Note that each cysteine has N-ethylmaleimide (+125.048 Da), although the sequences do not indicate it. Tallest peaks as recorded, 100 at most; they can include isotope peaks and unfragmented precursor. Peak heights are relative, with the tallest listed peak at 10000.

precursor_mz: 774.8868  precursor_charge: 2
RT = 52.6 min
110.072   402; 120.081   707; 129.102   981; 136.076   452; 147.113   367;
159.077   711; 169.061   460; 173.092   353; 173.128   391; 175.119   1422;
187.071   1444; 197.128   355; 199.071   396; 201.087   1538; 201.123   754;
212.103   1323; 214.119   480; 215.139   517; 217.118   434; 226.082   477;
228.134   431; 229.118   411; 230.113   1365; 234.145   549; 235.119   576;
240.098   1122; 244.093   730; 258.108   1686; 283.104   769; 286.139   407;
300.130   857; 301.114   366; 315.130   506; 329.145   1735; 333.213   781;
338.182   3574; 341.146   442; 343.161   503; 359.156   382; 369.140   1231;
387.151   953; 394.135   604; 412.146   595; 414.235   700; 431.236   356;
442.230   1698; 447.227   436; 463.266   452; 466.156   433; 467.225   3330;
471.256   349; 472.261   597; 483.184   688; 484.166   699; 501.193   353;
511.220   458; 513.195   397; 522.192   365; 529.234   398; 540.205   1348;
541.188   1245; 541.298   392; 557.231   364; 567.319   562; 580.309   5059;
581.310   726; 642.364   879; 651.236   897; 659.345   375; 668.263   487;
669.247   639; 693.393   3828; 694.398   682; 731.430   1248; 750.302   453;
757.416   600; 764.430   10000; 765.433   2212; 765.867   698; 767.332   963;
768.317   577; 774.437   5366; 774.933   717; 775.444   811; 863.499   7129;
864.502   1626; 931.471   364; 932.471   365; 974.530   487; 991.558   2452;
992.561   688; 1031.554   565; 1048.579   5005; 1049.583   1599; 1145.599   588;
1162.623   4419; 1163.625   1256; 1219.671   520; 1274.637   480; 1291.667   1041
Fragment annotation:
m/z 175.119: y1 +R
m/z 338.182: y2 +Y
m/z 467.225: y3 +E
m/z 580.309: y4 +I
m/z 693.393: y5 +I
m/z 764.430: y6 +A
m/z 863.499: y7 +V
m/z 991.558: y8 +Q
m/z 1048.579: y9 +G
m/z 1162.623: y10 +N
m/z 1291.667: y11 +E
m/z 187.071: b2 +EG
m/z 258.108: b3 +A
m/z 387.151: b4 +E
m/z 501.193: b5 +N
m/z 974.530: y8-NH3
m/z 1031.554: y9-NH3
m/z 1145.599: y10-NH3
m/z 1274.637: y11-NH3
m/z 169.061: b2-H2O
m/z 240.098: b3-H2O
m/z 369.140: b4-H2O
m/z 483.184: b5-H2O
m/z 484.166: b5-NH3
m/z 540.205: b6-H2O
m/z 541.188: b6-NH3
m/z 668.263: b7-H2O
m/z 669.247: b7-NH3
m/z 767.332: b8-H2O
m/z 768.317: b8-NH3
m/z 159.077: a2
m/z 230.113: a3
m/z 359.156: a4
m/z 173.092: internal-AE-CO
m/z 201.087: internal-AE
m/z 226.082: internal-EN-H2O
m/z 228.134: internal-QV
m/z 244.093: internal-EN
m/z 283.104: internal-ENG-H2O
m/z 300.130: internal-NGQ
m/z 301.114: internal-ENG
m/z 315.130: internal-AEN
m/z 136.076: immonium Y
m/z 581.310: y4 M+1
m/z 694.398: y5 M+1
m/z 765.433: y6 M+1
m/z 864.502: y7 M+1
m/z 992.561: y8 M+1
m/z 1049.583: y9 M+1
m/z 1163.625: y10 M+1
Proposed sequence: EGAENGQVAIIEYR (99%)
Precursor error: +0.7 ppm
Share of listed intensity explained: 70%
Bonds covered: 12 of 13
Cleavage: one end was not made by the enzyme
Order not fixed by the main ion series: E1-G2

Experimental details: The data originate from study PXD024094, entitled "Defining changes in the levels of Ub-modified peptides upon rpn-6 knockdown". Taxon: Caenorhabditis elegans. Recorded for this sample: material: whole worms; genotype: wild type; time: day 5 of adulthood; extract: diGly (K-ε-GG) peptide enrichment; treatment: vector RNAi (control). Cleavage enzyme: trypsin. The instrument was Q Exactive HF, and the fragmentation method was HCD.